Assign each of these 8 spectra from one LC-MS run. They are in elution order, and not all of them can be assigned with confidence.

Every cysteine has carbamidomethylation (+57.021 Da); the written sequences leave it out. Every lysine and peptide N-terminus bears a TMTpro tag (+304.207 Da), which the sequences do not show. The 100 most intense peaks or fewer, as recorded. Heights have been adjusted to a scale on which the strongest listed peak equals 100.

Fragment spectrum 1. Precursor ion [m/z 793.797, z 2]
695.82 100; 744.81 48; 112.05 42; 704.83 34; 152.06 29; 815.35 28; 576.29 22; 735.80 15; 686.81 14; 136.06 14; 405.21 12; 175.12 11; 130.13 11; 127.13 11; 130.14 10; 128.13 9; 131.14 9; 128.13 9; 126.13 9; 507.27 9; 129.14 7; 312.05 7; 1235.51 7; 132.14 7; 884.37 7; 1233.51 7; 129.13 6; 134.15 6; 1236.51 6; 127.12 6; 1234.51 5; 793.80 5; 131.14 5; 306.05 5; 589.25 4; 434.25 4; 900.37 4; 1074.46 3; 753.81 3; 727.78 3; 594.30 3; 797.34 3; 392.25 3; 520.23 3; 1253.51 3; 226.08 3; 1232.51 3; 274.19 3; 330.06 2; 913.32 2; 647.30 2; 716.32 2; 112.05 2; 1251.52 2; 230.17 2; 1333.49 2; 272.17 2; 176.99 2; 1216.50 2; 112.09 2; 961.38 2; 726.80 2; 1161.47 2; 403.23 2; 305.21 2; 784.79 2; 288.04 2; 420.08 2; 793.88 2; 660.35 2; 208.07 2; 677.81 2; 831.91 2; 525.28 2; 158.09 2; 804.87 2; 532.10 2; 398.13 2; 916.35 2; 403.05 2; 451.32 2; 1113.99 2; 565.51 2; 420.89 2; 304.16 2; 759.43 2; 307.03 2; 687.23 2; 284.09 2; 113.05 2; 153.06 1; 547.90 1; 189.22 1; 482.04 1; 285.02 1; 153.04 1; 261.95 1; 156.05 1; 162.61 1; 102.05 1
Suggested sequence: SDS(+79.97)PES(+79.97)DTER
Confidence: 99%
Theoretical neutral mass: 1585.5871 Da
Order not fixed by the main ion series: P4-E5
Peak identities: 102.05 = imm E, 112.09 = imm R-17, 126.13 = reporter, 127.12 = reporter, 127.13 = reporter, 128.13 = reporter, 128.13 = reporter, 129.13 = reporter, 129.14 = reporter, 130.13 = reporter, 130.14 = reporter, 131.14 = reporter, 131.14 = reporter, 132.14 = reporter, 134.15 = reporter, 158.09 = y1-17, 175.12 = y1, 304.16 = y2, 305.21 = whole tag, 392.25 = b1, 405.21 = y3, 507.27 = b2, 520.23 = y4, 576.29 = b3-98, 589.25 = y5-98, 687.23 = y5, 744.81 = parent-98^2, 784.79 = parent-18^2, 793.80 = parent^2, 815.35 = y7-98, 900.37 = b5, 913.32 = y7

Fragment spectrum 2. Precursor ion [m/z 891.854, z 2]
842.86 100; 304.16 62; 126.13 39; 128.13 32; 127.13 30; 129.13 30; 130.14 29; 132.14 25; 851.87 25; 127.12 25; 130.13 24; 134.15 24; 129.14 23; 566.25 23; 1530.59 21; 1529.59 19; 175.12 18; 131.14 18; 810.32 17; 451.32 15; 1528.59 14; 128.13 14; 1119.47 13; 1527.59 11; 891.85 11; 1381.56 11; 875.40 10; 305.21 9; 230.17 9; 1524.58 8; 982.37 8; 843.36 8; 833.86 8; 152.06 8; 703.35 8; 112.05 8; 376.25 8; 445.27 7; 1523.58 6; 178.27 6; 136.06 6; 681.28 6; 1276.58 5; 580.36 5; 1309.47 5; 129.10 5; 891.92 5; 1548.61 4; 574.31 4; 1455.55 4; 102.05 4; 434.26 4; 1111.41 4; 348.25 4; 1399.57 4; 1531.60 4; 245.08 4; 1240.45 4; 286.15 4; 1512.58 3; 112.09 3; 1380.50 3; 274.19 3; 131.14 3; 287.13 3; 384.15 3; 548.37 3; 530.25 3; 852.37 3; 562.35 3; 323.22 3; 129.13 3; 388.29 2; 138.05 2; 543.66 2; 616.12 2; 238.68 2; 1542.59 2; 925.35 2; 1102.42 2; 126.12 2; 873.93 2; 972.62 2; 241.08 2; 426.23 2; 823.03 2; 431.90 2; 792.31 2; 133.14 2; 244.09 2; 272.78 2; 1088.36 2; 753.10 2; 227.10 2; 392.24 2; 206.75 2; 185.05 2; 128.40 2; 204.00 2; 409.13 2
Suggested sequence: AS(+79.97)EEGDEDFDER
Confidence: 99%
Theoretical neutral mass: 1781.6954 Da
Order not fixed by the main ion series: F9-D10
Peak identities: 102.05 = imm E, 112.09 = imm R-17, 126.12 = reporter, 126.13 = reporter, 127.12 = reporter, 127.13 = reporter, 128.13 = reporter, 128.13 = reporter, 129.13 = reporter, 129.13 = reporter, 129.14 = reporter, 130.13 = reporter, 130.14 = reporter, 131.14 = reporter, 131.14 = reporter, 132.14 = reporter, 133.14 = reporter, 134.15 = reporter, 175.12 = y1, 245.08 = DE internal, 286.15 = y2-18, 287.13 = y2-17, 304.16 = y2, 305.21 = whole tag, 348.25 = a1, 376.25 = b1, 445.27 = b2-98, 566.25 = y4, 574.31 = b3-98, 681.28 = y5, 703.35 = b4-98, 792.31 = y6-18, 810.32 = y6, 842.86 = parent-98^2, 843.36 = parent-98^2 iso1, 875.40 = b6-98, 891.85 = parent^2, 925.35 = y7, 982.37 = y8, 1102.42 = b7, 1111.41 = y9, 1119.47 = b8-98, 1240.45 = y10, 1309.47 = y11-98, 1381.56 = b10-98

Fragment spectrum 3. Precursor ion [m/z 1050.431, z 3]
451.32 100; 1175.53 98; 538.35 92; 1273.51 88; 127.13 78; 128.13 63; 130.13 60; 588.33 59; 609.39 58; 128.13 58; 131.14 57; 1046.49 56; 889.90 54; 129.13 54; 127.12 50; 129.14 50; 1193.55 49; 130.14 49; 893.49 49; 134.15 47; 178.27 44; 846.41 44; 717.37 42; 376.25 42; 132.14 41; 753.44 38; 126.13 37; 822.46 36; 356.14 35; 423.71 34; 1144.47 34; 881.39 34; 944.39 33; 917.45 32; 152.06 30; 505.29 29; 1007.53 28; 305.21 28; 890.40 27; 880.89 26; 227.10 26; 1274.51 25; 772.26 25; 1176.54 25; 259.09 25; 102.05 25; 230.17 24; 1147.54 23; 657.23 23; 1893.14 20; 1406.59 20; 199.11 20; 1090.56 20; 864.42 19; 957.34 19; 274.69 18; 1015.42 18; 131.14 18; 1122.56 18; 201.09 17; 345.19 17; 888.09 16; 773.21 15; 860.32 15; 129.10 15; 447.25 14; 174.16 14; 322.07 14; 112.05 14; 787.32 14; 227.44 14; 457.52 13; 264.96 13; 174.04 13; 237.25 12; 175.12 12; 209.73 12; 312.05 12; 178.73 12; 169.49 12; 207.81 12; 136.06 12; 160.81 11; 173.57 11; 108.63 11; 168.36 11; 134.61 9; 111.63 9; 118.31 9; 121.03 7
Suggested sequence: AET(+79.97)EEAEEPEEDGEDNAS(+79.97)GSASK
Confidence: 95%
Theoretical neutral mass: 3148.2780 Da
Order not fixed by the main ion series: T3-E5, P9-D12, G13-S18, G19-S20
Peak identities: 102.05 = imm E, 126.13 = reporter, 127.12 = reporter, 127.13 = reporter, 128.13 = reporter, 128.13 = reporter, 129.13 = reporter, 129.14 = reporter, 130.13 = reporter, 130.14 = reporter, 131.14 = reporter, 131.14 = reporter, 132.14 = reporter, 134.15 = reporter, 199.11 = EP-28 internal, 201.09 = EA internal, 227.10 = EP internal, 259.09 = EE internal, 305.21 = whole tag, 356.14 = EEP internal, 376.25 = b1, 447.25 = y7-98^2, 451.32 = y1, 505.29 = b2, 538.35 = y2, 588.33 = b3-98, 609.39 = y3, 657.23 = PEEDGE internal, 717.37 = b4-98, 753.44 = y5, 822.46 = y6-98, 846.41 = b5-98, 889.90 = y15-98^2, 890.40 = y15-98^2 iso1, 893.49 = y7-98, 917.45 = b6-98, 944.39 = b5, 1007.53 = y8-98, 1015.42 = b6, 1046.49 = b7-98, 1122.56 = y9-98, 1144.47 = b7, 1175.53 = b8-98, 1176.54 = b8-98 iso1, 1273.51 = b8, 1274.51 = b8 iso1, 1406.59 = y11

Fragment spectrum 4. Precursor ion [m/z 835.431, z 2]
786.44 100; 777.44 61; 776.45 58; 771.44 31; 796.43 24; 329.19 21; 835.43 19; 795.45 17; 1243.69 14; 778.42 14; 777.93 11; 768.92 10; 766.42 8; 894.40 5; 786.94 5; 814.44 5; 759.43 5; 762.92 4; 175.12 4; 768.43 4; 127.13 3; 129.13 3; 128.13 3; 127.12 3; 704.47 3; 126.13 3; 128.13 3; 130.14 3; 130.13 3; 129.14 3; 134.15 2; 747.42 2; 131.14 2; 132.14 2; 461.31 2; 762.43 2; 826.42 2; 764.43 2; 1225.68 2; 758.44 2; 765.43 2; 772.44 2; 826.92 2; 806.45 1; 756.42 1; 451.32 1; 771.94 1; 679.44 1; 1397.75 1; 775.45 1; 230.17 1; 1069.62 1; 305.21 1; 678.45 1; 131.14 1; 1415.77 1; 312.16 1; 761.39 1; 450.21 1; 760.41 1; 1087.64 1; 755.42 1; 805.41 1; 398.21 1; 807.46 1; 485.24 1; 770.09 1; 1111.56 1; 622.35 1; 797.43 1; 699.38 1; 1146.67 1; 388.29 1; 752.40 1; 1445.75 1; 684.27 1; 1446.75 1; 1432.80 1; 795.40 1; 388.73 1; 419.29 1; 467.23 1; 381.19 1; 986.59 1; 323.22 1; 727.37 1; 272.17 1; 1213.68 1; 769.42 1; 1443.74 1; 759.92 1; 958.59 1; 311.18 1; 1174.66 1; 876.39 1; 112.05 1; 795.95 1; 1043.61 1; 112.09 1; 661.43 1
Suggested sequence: RISDPLTSS(+79.97)PGR
Confidence: 60%
Could also be: RISDPLT(+79.97)SSPGR, probability 10%; RISDPLTS(+79.97)SPGR, probability 5%; something else, probability 25%
Peak identities, assuming the first: 112.09 = imm R-17, 126.13 = reporter, 127.12 = reporter, 127.13 = reporter, 128.13 = reporter, 128.13 = reporter, 129.13 = reporter, 129.14 = reporter, 130.13 = reporter, 130.14 = reporter, 131.14 = reporter, 131.14 = reporter, 132.14 = reporter, 134.15 = reporter, 175.12 = y1, 305.21 = whole tag, 311.18 = y3-18, 312.16 = y3-17, 329.19 = y3, 398.21 = y4-98, 461.31 = b1, 485.24 = y5-98, 622.35 = b9-98^2, 661.43 = b3, 684.27 = y6, 758.44 = b4-18, 759.43 = b4-17, 776.45 = b4, 786.44 = parent-98^2, 786.94 = parent-98^2 iso1, 796.43 = y8-98, 797.43 = y8-98 iso1, 826.42 = parent-18^2, 826.92 = parent-17^2, 835.43 = parent^2, 876.39 = y8-18, 894.40 = y8, 958.59 = a6, 986.59 = b6, 1069.62 = b7-18, 1087.64 = b7, 1111.56 = y11-98, 1146.67 = a8, 1174.66 = b8, 1243.69 = b9-98, 1397.75 = b11-98

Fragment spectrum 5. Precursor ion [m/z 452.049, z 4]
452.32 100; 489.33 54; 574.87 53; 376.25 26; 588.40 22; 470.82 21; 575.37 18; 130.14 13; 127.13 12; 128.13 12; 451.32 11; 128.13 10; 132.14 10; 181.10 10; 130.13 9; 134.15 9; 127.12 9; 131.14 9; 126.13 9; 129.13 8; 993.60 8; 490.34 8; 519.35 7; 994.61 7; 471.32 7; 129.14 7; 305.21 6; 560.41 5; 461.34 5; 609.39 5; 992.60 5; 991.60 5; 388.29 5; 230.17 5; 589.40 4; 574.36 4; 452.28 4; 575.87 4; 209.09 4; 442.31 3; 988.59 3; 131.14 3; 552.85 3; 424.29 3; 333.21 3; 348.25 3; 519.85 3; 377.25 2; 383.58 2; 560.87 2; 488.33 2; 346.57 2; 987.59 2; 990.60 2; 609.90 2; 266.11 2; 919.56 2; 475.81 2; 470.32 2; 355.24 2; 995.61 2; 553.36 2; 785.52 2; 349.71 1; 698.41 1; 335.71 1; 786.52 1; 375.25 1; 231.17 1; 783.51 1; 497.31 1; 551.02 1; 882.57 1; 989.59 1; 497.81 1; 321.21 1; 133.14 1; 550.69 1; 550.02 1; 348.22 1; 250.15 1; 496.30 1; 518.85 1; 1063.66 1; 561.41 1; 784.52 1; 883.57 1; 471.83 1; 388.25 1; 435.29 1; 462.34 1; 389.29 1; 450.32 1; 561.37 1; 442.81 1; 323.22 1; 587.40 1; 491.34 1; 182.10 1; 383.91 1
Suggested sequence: ALVPT(-18.01)PGKK
Confidence: 90%
Theoretical neutral mass: 1804.1756 Da
Order not fixed by the main ion series: none
Peak identities: 126.13 = reporter, 127.12 = reporter, 127.13 = reporter, 128.13 = reporter, 128.13 = reporter, 129.13 = reporter, 129.14 = reporter, 130.13 = reporter, 130.14 = reporter, 131.14 = reporter, 131.14 = reporter, 132.14 = reporter, 133.14 = reporter, 134.15 = reporter, 181.10 = PT(-18.01) internal, 182.10 = PT(-18.01) internal iso1, 305.21 = whole tag, 346.57 = y4^3, 348.25 = a1, 376.25 = b1, 377.25 = b1 iso1, 442.31 = y2^2, 442.81 = y2^2 iso1, 461.34 = a2, 462.34 = a2 iso1, 470.82 = y3^2, 471.32 = y3^2 iso1, 471.83 = y3^2 iso2, 489.33 = b2, 490.34 = b2 iso1, 491.34 = b2 iso2, 519.35 = y4^2, 519.85 = y4^2 iso1, 560.41 = a3, 560.87 = y5^2, 561.37 = y5^2 iso1, 561.41 = a3 iso1, 588.40 = b3, 589.40 = b3 iso1, 609.39 = y6^2, 609.90 = y6^2 iso1

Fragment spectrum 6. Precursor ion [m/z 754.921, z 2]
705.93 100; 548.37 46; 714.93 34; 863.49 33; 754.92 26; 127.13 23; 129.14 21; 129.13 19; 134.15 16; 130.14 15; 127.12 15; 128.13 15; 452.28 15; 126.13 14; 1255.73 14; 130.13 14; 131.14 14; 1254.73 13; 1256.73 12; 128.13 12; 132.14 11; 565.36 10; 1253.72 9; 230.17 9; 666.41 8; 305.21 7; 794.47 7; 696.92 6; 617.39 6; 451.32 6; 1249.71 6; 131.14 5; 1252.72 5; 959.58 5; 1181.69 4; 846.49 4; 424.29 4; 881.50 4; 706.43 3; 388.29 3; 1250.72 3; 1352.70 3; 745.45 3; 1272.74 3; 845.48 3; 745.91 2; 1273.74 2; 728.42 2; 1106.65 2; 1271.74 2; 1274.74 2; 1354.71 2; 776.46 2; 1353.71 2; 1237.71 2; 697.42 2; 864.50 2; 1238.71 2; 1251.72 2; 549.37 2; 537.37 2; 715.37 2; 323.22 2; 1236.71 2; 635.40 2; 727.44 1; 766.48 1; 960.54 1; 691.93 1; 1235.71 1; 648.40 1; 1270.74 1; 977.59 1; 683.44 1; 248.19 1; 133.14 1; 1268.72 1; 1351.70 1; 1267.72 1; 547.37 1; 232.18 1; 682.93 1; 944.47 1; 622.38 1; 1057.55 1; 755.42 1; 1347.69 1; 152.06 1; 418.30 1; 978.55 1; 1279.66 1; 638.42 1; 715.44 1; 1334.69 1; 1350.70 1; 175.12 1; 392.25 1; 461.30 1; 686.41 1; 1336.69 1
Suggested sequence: FLTQS(+79.97)PK
Confidence: 99%
Theoretical neutral mass: 1507.8297 Da
Order not fixed by the main ion series: none
Peak identities: 126.13 = reporter, 127.12 = reporter, 127.13 = reporter, 128.13 = reporter, 128.13 = reporter, 129.13 = reporter, 129.14 = reporter, 130.13 = reporter, 130.14 = reporter, 131.14 = reporter, 131.14 = reporter, 132.14 = reporter, 133.14 = reporter, 134.15 = reporter, 305.21 = whole tag, 424.29 = a1, 451.32 = y1, 452.28 = b1, 537.37 = a2, 548.37 = y2, 549.37 = y2 iso1, 565.36 = b2, 617.39 = y3-98, 638.42 = a3, 648.40 = b3-18, 666.41 = b3, 705.93 = parent-98^2, 706.43 = parent-98^2 iso1, 715.37 = y3, 745.45 = y4-98, 745.91 = parent-18^2, 754.92 = parent^2, 755.42 = parent^2 iso1, 766.48 = a4, 776.46 = b4-18, 794.47 = b4, 846.49 = y5-98, 863.49 = b5-98, 864.50 = b5-98 iso1, 944.47 = y5, 959.58 = y6-98, 960.54 = b6-98, 1057.55 = y6

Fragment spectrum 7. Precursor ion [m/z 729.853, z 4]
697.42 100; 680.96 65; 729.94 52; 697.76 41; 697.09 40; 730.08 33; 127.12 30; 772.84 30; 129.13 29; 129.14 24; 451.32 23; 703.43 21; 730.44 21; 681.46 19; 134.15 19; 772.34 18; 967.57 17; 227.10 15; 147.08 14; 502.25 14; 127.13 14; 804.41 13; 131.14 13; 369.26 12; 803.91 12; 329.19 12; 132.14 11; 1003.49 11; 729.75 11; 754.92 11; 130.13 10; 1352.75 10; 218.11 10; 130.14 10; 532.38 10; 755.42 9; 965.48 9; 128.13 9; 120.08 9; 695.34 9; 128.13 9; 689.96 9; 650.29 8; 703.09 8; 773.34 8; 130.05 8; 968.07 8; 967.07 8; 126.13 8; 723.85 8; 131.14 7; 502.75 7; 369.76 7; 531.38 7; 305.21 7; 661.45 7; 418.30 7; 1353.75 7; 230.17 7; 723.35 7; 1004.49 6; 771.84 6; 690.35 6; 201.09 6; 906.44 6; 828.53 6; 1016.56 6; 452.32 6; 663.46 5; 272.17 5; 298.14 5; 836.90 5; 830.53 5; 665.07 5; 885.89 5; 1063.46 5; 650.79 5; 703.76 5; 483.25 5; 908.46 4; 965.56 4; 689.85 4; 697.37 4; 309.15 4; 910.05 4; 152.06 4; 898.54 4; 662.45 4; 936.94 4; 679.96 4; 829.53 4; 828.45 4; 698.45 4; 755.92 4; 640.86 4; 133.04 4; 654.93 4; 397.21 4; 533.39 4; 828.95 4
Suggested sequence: SRPALS(+79.97)PLGDIDFCPPNPGPDGPR
Confidence: 85%
Could also be: something else, probability 15%
Theoretical neutral mass: 2915.3962 Da
Order not fixed by the main ion series: S1-D10, I11-D12, F13-C14, P16-N17, P18-D21, P23-R24
Peak identities: 120.08 = imm F, 126.13 = reporter, 127.12 = reporter, 127.13 = reporter, 128.13 = reporter, 128.13 = reporter, 129.13 = reporter, 129.14 = reporter, 130.13 = reporter, 130.14 = reporter, 131.14 = reporter, 131.14 = reporter, 132.14 = reporter, 133.04 = imm C(cam), 134.15 = reporter, 272.17 = y2, 305.21 = whole tag, 329.19 = y3, 502.25 = y10^2, 502.75 = y10^2 iso1, 640.86 = b10-98^2, 689.85 = b10^2, 690.35 = b10^2 iso1, 695.34 = y7, 754.92 = b12-98^2, 755.42 = b12-98^2 iso1, 755.92 = b12-98^2 iso2, 803.91 = b12^2, 804.41 = b12^2 iso1, 828.45 = b13-98^2, 828.95 = b13-98^2 iso1, 898.54 = b6-98, 906.44 = y9, 908.46 = b14-98^2, 1003.49 = y10, 1004.49 = y10 iso1

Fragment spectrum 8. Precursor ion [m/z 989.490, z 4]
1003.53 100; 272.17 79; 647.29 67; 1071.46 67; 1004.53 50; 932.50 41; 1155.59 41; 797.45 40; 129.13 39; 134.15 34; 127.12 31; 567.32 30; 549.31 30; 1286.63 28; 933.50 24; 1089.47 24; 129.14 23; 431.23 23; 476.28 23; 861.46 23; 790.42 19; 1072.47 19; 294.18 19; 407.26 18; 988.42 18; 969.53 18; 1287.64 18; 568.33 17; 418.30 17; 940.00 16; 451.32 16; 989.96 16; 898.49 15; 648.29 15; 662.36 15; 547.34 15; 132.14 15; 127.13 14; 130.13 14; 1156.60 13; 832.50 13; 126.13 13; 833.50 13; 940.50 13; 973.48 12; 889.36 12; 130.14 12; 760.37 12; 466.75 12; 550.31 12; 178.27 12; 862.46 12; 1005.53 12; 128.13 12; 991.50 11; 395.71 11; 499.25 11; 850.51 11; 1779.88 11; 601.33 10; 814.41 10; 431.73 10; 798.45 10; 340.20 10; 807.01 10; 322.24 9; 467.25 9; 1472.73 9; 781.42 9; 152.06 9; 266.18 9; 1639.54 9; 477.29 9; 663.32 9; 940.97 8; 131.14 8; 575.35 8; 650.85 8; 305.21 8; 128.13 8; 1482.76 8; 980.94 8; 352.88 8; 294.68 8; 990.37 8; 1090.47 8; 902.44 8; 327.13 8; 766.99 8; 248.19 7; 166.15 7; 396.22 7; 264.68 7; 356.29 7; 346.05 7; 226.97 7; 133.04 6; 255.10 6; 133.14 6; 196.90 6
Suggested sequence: LEDQAAAPS(+79.97)SGGLGSLTPSAAGSTSSLAGVGLLPPT(+79.97)PR
Confidence: 25%
Could also be: LEDQAAAPSS(+79.97)GGLGSLTPSAAGSTSSLAGVGLLPPT(+79.97)PR, probability 25%; LEDQAAAPSSGGLGS(+79.97)LTPSAAGSTSSLAGVGLLPPT(+79.97)PR, probability 10%; LEDQAAAPSSGGLGSLT(+79.97)PSAAGSTSSLAGVGLLPPT(+79.97)PR, probability 5%; something else, probability 35%
Peak identities, assuming the first: 126.13 = reporter, 127.12 = reporter, 127.13 = reporter, 128.13 = reporter, 128.13 = reporter, 129.13 = reporter, 129.14 = reporter, 130.13 = reporter, 130.14 = reporter, 131.14 = reporter, 132.14 = reporter, 133.14 = reporter, 134.15 = reporter, 272.17 = y2, 305.21 = whole tag, 418.30 = b1, 547.34 = b2, 549.31 = y5-98, 550.31 = y5-98 iso1, 647.29 = y5, 648.29 = y5 iso1, 662.36 = b3, 760.37 = y6, 790.42 = b4, 832.50 = y8-98, 833.50 = y8-98 iso1, 861.46 = b5, 862.46 = b5 iso1, 932.50 = b6, 933.50 = b6 iso1, 1003.53 = b7, 1004.53 = b7 iso1, 1005.53 = b7 iso2

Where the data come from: Phosphoproteomics runs (pSer/pThr/pTyr) of TMT-labelled multiplexed samples, acquired in several TMT batches, each fractionated before LC-MS. Recorded for this sample: fraction: 1. Protease: trypsin. MS/MS fragmentation: HCD.